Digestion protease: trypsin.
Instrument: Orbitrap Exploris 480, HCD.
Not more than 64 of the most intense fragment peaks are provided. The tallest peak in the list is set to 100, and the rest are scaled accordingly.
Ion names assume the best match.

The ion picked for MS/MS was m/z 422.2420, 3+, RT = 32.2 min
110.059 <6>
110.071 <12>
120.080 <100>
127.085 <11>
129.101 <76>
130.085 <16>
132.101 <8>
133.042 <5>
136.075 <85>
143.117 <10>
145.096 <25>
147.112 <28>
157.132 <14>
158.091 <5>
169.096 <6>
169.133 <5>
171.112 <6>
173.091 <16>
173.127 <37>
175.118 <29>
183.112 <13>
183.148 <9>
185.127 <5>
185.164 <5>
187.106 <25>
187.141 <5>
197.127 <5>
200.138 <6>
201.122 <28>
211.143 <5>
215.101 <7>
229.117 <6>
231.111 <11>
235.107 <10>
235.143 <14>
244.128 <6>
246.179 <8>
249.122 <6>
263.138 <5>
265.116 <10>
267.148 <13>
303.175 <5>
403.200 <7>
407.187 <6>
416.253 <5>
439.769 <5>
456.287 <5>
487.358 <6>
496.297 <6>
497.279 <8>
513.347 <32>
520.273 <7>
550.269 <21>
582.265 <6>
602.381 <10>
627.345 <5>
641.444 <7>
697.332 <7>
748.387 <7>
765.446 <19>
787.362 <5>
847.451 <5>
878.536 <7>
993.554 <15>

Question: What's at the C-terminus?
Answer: Lysine [K].

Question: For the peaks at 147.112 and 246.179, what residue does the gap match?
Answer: Delta = 99.067; match: valine (V) (residue mass 99.068).

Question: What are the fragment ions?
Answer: 147.112 y1+ +K, 246.179 y2+ +V, 487.358 y4+ +KI, 602.381 y5+ +D, 765.446 y6+ +Y, 878.536 y7+ +L, 439.769 y7++, 993.554 y8+ +D, 497.279 y8++, 173.091 b2+ +AT, 129.101 y1-H2O+, 130.085 y1-NH3+, 145.096 a2+, 407.187 int. YDK, 520.273 int. LYDK, 136.075 Y immonium

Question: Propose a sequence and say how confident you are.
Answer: ATVDLYDKIVK, 0.99

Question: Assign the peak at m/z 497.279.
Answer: At m/z 497.279 the ion is y8++, which denotes the last 8 residues (DLYDKIVK), charge 2+.